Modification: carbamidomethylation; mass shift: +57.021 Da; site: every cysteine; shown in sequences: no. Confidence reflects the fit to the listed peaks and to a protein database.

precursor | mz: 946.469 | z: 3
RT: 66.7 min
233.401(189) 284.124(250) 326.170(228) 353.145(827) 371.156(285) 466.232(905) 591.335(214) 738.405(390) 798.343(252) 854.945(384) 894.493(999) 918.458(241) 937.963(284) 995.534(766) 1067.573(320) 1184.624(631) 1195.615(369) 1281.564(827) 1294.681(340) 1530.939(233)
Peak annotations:
- y5, 591.34
- y6 +F, 738.41
- y8 +GV, 894.49
- y9 +T, 995.53
- y11 +EA, 1195.62
- y12 +V, 1294.68
- b3 +DPA, 284.12
- b4 +S, 371.16
- b13, 1281.56
- b4-H2O, 353.15
- b5-H2O, 466.23
Assignment: DPASIPWGEAGAEYVVEATGVFTTVE(me)K
Assignment confidence: 35%
Not ruled out: anything else [65%]
Precursor neutral mass: 2836.385 Da

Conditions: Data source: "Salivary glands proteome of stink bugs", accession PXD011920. Digest: trypsin. Spectra were acquired on Q Exactive Plus.